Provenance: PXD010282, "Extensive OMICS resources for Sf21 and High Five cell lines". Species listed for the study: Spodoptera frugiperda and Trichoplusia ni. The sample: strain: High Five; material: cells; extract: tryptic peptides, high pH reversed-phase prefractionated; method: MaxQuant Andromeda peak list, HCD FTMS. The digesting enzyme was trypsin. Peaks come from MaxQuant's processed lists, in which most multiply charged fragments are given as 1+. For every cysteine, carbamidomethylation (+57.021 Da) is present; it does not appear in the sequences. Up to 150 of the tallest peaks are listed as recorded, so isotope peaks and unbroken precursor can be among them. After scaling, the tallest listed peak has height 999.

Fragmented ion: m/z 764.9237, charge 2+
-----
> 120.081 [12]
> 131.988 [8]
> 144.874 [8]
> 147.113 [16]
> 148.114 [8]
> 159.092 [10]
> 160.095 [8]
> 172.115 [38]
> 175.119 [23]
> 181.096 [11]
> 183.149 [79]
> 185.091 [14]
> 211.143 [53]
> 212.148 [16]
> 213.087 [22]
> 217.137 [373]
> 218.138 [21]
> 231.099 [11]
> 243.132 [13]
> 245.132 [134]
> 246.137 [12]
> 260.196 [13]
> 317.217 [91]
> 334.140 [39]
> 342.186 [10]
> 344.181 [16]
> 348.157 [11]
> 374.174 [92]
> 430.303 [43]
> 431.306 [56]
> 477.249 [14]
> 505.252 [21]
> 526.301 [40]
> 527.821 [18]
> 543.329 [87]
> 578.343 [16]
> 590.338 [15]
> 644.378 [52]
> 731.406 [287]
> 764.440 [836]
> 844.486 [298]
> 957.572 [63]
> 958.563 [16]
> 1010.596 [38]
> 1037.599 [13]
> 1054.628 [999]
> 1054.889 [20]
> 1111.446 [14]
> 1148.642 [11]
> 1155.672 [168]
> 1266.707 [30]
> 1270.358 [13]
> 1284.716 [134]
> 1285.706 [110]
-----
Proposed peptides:
* MIETPIISTPGLTR, probability 0.99
Modified residues: none
Calculated mass: 1527.8331 Da
Bond coverage: 9 of 13
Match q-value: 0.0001
Neutral mass: 1527.833 Da
Peak identities: y10 at 1054.63; a2 at 217.14; y8 at 844.49; y7 at 731.41; y11 at 1155.67; b2 at 245.13; y12 at 1284.72; b3 at 374.17; y5 at 543.33; int(PI-CO) at 183.15; y9 at 957.57; int(PI) at 211.14; y6 at 644.38; y5-NH3 at 526.30; y12-H2O at 1266.71; y1 at 175.12; int(ET-H2O) at 213.09; a2 M+1 at 218.14; y10^2 at 527.82; int(PI) M+1 at 212.15; int(IET) at 344.18; y11^2 at 578.34; y10-NH3 at 1037.60; int(IE) at 243.13; b2 M+1 at 246.14; int(ET) at 231.10